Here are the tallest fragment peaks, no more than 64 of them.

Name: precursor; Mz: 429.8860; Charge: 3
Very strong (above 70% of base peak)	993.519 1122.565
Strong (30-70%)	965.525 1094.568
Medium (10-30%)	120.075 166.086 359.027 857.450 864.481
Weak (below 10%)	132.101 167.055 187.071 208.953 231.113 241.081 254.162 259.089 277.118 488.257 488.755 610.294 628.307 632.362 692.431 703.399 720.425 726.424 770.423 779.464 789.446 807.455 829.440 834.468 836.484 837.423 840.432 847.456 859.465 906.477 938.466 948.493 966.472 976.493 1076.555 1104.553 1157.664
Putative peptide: RPRAPAASGEEF
P(correct): 0.99
Mods: none
Formula: C55H86N18O18
Calculated mass: 1286.6367 Da
Mass error: -0.4 ppm
Cleavages seen: 6 of 11
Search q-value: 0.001
From protein: Tetraspanin-33 (TSPAN33, Q86UF1)
Residues: 4-15
Precursor neutral mass: 1286.636 Da
Peak assignments:
| m/z | ion |
|---|---|
| 166.086 | y1 |
| 254.162 | b2 |
| 720.425 | b7 |
| 807.455 | b8 |
| 864.481 | b9 |
| 993.519 | b10 |
| 1122.565 | b11 |
| 277.118 | y2-H2O |
| 632.362 | b6-NH3 |
| 703.399 | b7-NH3 |
| 789.446 | b8-H2O |
| 847.456 | b9-NH3 |
| 976.493 | b10-NH3 |
| 488.257 | b10-H2O^2 |
| 488.755 | b10-NH3^2 |
| 1104.553 | b11-H2O |
| 692.431 | a7 |
| 779.464 | a8 |
| 836.484 | a9 |
| 965.525 | a10 |
| 1094.568 | a11 |
| 187.071 | internal GE |

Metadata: Sample: Homo sapiens. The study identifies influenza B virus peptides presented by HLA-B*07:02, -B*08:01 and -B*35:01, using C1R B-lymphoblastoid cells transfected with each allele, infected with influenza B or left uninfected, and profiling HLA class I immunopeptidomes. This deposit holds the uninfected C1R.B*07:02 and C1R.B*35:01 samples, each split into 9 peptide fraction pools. Sample details: strain: C1R.B*07:02; material: B-lymphoblastoid cells; genotype: transfected with HLA-B*07:02; treatment: uninfected; extract: HLA class I peptides immunopurified with W6/32 antibody; fraction: pool 1. The analysis was done without digesting the sample with a protease. Source instrument: Q Exactive.